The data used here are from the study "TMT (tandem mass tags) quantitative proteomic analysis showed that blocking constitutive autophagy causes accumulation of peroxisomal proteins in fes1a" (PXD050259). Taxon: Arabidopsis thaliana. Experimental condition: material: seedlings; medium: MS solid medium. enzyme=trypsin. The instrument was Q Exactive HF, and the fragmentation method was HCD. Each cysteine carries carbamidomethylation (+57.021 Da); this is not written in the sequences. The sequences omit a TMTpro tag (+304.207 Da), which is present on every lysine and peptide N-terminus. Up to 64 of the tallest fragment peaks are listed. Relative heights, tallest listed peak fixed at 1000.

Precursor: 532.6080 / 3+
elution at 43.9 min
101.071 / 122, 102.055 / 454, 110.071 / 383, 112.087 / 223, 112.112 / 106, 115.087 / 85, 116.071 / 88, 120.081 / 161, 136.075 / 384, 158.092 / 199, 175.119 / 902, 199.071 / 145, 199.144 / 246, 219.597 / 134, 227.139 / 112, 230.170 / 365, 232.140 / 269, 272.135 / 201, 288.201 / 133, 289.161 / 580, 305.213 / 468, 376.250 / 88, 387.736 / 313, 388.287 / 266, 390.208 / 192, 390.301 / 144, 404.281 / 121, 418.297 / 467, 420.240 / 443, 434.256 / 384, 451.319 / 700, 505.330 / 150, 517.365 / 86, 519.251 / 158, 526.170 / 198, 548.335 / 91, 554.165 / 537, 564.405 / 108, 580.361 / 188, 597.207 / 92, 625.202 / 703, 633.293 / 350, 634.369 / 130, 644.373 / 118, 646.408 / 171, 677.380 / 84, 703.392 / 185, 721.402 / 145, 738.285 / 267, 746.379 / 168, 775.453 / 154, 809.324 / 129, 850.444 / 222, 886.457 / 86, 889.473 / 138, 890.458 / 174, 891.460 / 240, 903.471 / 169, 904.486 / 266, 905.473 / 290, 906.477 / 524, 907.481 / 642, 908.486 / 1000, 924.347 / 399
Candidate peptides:
1) LDTSELNESQR (90%)
Mods: only the fixed ones; Elemental formula: C59[13C]7H111N17[15N]2O26; Theoretical neutral mass: 1594.8123 Da; Mass error: -6.4 ppm; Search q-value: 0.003
What each peak is:
y1: 175.119
whole tag: 305.213
b1: 418.297
imm(E): 102.055
y5: 633.293
imm(R-NH3): 112.087
b5: 850.444
y1-NH3: 158.092
y3: 390.208
b4-H2O: 703.392
y6: 746.379
y4: 519.251
a2: 505.330
b4: 721.402
a1: 390.301
b3: 634.369
imm(Q): 101.071